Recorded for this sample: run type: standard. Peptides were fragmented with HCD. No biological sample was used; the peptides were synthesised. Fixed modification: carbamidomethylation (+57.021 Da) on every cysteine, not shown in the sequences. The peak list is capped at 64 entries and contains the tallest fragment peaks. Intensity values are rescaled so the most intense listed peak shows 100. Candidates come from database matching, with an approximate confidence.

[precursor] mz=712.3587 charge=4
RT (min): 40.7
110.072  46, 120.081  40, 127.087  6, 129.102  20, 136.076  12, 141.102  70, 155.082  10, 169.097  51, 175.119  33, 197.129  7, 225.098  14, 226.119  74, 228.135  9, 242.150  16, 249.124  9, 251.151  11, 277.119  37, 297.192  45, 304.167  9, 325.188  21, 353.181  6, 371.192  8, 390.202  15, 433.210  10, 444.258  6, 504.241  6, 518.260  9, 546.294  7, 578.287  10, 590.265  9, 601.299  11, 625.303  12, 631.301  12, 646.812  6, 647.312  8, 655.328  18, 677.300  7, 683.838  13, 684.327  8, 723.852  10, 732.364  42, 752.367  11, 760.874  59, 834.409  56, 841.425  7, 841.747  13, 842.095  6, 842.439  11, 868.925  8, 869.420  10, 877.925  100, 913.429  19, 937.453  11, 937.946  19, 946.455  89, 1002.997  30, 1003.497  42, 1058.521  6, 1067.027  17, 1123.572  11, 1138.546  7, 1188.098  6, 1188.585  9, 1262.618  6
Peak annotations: 110.072 is imm(H), 120.081 is imm(F), 127.087 is internal GP-CO, 141.102 is a2, 155.082 is internal GP, 169.097 is b2, 175.119 is y1, 225.098 is internal HS, 226.119 is b3, 228.135 is internal AGV, 242.150 is internal LQ, 249.124 is internal FE-CO, 251.151 is internal IH, 277.119 is internal FE, 297.192 is a4, 304.167 is internal GVF, 325.188 is b4, 353.181 is internal ELQ-H2O, 371.192 is internal ELQ, 390.202 is internal FEL, 433.210 is internal GVFE, 518.260 is internal FELQ, 578.287 is y11^2, 601.299 is b6, 631.301 is y19^3, 646.812 is y13-NH3^2, 647.312 is y13-NH3^2+i, 655.328 is y13^2, 677.300 is y6, 683.838 is y14^2, 723.852 is y15-NH3^2, 732.364 is y15^2, 752.367 is y16-NH3^2, 760.874 is y16^2, 834.409 is y17^2, 841.425 is y24^3, 842.439 is b8, 868.925 is y18-H2O^2, 869.420 is y18-NH3^2, 877.925 is y18^2, 913.429 is y8-NH3, 937.453 is y19-H2O^2, 937.946 is y19-NH3^2, 946.455 is y19^2, 1002.997 is y20^2, 1003.497 is y20^2+i, 1058.521 is y10, 1067.027 is y21^2, 1123.572 is y22^2, 1138.546 is y11-NH3, 1188.098 is y23^2
Sequence: PAGVFELQIHSFGPGPGPGAPRSPCSAR (firm, 99%)
Modified residues: only the fixed ones; Molecular formula: C126H192N38O36S; Calculated mass: 2845.4082 Da; Error: -0.9 ppm; Cleavages seen: 18 of 27; Residues the ladder does not order: P1-A2, P16-G17, G19-R22, S23-A27